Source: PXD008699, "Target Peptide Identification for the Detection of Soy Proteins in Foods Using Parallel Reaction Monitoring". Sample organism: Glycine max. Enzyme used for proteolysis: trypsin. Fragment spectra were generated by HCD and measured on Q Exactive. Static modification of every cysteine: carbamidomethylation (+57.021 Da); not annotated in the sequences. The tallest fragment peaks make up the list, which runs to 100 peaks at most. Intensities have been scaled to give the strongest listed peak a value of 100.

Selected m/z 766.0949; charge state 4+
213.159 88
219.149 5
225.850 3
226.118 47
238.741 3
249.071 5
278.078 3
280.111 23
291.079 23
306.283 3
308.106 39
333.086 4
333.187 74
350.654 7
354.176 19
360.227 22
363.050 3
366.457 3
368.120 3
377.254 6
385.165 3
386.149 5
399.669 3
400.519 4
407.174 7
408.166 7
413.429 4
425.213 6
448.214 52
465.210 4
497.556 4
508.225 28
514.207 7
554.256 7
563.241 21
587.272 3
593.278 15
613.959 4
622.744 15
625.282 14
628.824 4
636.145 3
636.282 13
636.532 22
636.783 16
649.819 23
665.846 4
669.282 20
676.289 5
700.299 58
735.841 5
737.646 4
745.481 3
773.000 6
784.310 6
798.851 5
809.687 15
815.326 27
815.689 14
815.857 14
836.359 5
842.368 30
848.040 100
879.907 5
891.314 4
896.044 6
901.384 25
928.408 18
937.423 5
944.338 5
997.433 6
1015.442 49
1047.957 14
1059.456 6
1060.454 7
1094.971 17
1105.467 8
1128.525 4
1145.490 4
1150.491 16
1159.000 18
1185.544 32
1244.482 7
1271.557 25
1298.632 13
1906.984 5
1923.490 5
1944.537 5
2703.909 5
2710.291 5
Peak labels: 333.187 y3, 448.214 y4, 563.241 y5, 700.299 y6, 350.654 y6^2+, 815.326 y7, 408.166 y7^2+, 928.408 y8, 1015.442 y9, 508.225 y9^2+, 1128.525 y10, 1185.544 y11, 593.278 y11^2+, 1298.632 y12, 649.819 y12^2+, 735.841 y14^2+, 815.857 y15^2+, 879.907 y16^2+, 937.423 y17^2+, 625.282 y17^3+, 1059.456 y19^2+, 1094.971 y20^2+, 1159.000 y21^2+, 773.000 y21^3+, 815.689 y22^3+, 1271.557 y23^2+, 848.040 y23^3+, 901.384 y24^3+, 676.289 y24^4+, 213.159 b2, 360.227 b3, 997.433 y9-H2O, 1150.491 y21-NH3^2+, 226.118 int(PQ), 280.111 int(FC-CO), 308.106 int(FC), 333.086 int(CGD), 354.176 int(PQQ), 368.120 int(DHD), 386.149 int(CPQ), 407.174 int(VFC), 425.213 int(PQQA), 514.207 int(CPQQ), 554.256 int(PQQAE), 669.282 int(PQQAED)
Sequences that fit:
1. LVFCPQQAEDDKCGDIGISIDHDDGTR [99%]
PTMs: only the fixed ones
Formula: C126H197N37O48S2
Monoisotopic mass: 3060.3553 Da
Error: -1.6 ppm
Share of listed intensity explained: 76%
Backbone bonds with an ion: 21 of 26
Observed mass: 3060.350 Da
Residues whose order the peaks leave open: L1-V2, E9-D10, G14-D15, G25-R27